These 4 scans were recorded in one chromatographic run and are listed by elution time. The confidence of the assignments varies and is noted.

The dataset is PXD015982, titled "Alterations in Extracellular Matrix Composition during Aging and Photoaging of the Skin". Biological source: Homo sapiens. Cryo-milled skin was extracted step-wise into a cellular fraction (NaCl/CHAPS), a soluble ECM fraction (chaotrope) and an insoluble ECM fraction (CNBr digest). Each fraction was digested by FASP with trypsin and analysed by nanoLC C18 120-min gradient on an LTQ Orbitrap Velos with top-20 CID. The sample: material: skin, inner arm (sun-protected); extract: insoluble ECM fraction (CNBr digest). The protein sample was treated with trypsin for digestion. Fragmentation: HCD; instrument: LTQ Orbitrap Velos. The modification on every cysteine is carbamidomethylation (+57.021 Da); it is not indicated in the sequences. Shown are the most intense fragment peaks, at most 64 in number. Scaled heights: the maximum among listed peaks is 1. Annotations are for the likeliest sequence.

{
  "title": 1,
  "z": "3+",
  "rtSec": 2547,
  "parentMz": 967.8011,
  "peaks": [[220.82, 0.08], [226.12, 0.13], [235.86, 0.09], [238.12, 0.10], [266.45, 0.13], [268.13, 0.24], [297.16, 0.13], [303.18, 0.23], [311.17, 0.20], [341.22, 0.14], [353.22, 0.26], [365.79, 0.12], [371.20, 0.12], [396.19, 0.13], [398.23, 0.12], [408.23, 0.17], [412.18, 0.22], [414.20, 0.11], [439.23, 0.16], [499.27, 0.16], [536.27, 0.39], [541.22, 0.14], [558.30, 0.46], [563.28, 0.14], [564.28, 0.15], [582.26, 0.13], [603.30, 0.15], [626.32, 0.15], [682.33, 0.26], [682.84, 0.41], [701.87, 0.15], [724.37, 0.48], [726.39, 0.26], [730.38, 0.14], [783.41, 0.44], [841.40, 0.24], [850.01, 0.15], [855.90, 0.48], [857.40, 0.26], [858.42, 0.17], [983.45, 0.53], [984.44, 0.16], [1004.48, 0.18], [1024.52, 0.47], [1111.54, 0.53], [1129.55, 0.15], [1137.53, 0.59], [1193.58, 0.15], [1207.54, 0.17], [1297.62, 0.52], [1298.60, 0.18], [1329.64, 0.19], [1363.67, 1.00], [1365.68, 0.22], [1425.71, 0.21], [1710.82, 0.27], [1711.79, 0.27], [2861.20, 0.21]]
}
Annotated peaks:
303.18: y3
558.30: y6
726.39: y8
783.41: y9
1024.52: y12
1111.54: y13
1297.62: y15
1425.71: y16
1710.82: y19
855.90: y19^2
311.17: b4-18
408.23: b5-18
226.12: internal GPA
412.18: internal P(+15.99)GP(+15.99)AG
414.20: internal P(+15.99)GDK
What it could be:
#1 GLTGPIGP(+15.99)P(+15.99)GP(+15.99)AGAP(+15.99)GDKGESGPSGPAGPTGAR	less likely
#2 GLTGP(+15.99)IGP(+15.99)P(+15.99)GPAGAP(+15.99)GDKGESGPSGPAGPTGAR	less likely
#3 GLTGP(+15.99)IGPP(+15.99)GP(+15.99)AGAP(+15.99)GDKGESGPSGPAGPTGAR	less likely
These differ only in where the modification sits.
Neutral mass: 2900.381 Da

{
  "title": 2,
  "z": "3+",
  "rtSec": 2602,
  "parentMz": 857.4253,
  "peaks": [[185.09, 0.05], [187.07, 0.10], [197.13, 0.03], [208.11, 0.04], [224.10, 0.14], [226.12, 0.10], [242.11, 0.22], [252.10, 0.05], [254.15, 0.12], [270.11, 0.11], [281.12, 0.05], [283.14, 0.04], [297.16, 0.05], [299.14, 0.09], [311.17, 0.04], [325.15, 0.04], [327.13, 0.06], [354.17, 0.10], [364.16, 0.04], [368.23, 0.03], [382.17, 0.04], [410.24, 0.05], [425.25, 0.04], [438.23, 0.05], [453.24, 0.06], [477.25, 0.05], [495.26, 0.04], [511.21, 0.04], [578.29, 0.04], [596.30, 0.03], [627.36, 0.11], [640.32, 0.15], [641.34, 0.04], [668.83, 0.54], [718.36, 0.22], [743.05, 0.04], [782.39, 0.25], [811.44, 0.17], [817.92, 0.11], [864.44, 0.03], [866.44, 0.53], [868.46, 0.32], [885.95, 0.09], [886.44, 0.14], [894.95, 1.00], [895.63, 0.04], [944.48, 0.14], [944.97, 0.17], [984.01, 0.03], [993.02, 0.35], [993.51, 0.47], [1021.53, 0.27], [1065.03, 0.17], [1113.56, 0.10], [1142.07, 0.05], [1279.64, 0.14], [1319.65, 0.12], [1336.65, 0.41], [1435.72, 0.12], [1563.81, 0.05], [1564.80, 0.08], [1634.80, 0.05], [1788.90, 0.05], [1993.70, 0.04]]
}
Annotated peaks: nothing assigned
What it could be: unassigned
Neutral mass: 2569.254 Da

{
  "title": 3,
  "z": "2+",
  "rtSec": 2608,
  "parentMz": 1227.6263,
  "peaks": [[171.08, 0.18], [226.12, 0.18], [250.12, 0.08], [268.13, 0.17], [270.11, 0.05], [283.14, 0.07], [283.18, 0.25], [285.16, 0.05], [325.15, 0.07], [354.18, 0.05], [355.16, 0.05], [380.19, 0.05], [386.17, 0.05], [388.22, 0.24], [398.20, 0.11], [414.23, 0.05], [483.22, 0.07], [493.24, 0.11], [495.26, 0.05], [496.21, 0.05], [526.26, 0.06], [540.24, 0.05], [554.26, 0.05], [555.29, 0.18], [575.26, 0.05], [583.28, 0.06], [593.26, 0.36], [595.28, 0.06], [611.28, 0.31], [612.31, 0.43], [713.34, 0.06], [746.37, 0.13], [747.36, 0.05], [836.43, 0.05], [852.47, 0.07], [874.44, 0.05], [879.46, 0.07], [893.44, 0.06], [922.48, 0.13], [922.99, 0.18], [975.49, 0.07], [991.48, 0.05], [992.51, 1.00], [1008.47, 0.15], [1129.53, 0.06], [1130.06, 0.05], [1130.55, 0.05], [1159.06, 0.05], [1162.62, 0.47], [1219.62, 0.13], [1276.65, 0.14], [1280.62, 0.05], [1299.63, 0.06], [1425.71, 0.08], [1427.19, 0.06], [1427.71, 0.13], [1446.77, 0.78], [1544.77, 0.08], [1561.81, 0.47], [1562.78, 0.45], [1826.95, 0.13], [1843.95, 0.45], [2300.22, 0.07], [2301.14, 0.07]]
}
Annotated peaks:
555.29: y5
612.31: y6
879.46: y9
992.51: y10
1162.62: y12
1276.65: y13
1446.77: y15
1561.81: y16
1843.95: y19
922.48: y19^2
268.13: b3
325.15: b4
483.22: b6
540.24: b7
611.28: b8
893.44: b11
1008.47: b12
595.28: y6-17
975.49: y10-17
1544.77: y16-17
836.43: y17-18^2
1826.95: y19-17
250.12: b3-18
593.26: b8-18
583.28: a8
171.08: internal P(+15.99)G
226.12: internal GAP
283.18: internal PGK
285.16: internal GLN
355.16: internal PP(+15.99)GS
386.17: internal P(+15.99)GSAG
398.20: internal PGKD
414.23: internal KDGL
922.99: y19^2 M+1
What it could be:
#1 GPP(+15.99)GSAGAPGKDGLNGLP(+15.99)GPIGPP(+15.99)GP(+15.99)R	less likely
#2 GPP(+15.99)GSAGAPGKDGLNGLP(+15.99)GPIGP(+15.99)P(+15.99)GPR	less likely
#3 GP(+15.99)PGSAGAPGKDGLNGLP(+15.99)GPIGP(+15.99)P(+15.99)GPR	less likely
#4 GP(+15.99)PGSAGAPGKDGLNGLP(+15.99)GPIGPP(+15.99)GP(+15.99)R	less likely
These differ only in where the modification sits.
Neutral mass: 2453.238 Da

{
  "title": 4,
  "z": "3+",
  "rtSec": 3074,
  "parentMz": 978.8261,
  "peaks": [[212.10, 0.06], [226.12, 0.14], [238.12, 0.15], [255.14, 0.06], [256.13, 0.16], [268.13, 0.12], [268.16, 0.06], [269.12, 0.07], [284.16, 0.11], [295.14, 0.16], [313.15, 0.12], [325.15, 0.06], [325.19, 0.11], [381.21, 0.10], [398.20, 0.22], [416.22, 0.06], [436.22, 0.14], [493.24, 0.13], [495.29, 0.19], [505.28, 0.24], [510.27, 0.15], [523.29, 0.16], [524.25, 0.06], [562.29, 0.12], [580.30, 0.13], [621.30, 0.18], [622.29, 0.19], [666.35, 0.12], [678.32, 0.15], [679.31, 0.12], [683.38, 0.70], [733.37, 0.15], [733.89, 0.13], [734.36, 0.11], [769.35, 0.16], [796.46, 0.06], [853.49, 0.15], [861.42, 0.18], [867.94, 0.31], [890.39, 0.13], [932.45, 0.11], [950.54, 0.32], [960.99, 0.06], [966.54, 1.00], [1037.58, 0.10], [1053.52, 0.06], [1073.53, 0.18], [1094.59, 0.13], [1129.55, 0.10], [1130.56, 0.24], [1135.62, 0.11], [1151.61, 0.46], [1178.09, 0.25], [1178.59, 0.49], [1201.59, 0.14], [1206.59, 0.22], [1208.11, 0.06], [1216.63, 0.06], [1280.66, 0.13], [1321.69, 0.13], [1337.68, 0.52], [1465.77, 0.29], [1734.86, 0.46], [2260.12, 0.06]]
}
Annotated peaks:
683.38: y7
796.46: y8
853.49: y9
966.54: y10
1037.58: y11
1094.59: y12
1151.61: y13
1280.66: y14
1337.68: y15
1465.77: y16
1734.86: y19
867.94: y19^2
1129.55: y25^2
1178.09: y26^2
1206.59: y27^2
256.13: b3
313.15: b4
523.29: b6
580.30: b7
255.14: y2-17
666.35: y7-17
238.12: b3-18
295.14: b4-18
505.28: b6-18
562.29: b7-18
495.29: a6
226.12: internal QP
268.13: internal GPP(+15.99)
268.16: internal GPI
284.16: internal P(+15.99)GL
325.15: internal GPP(+15.99)G
325.19: internal GPIG
381.21: internal IGPP(+15.99)
398.20: internal PGDK
436.22: internal PP(+15.99)GPA
493.24: internal PP(+15.99)GPAG
524.25: internal P(+15.99)GPAGQ
1178.59: y26^2 M+1
What it could be:
#1 GPTGPIGPP(+15.99)GPAGQPGDKGEGGAP(+15.99)GLP(+15.99)GIAGPR	about even
#2 GPTGPIGPP(+15.99)GPAGQPGDKGEGGAP(+15.99)GLPGIAGP(+15.99)R	less likely
These differ only in where the modification sits.
Neutral mass: 2933.456 Da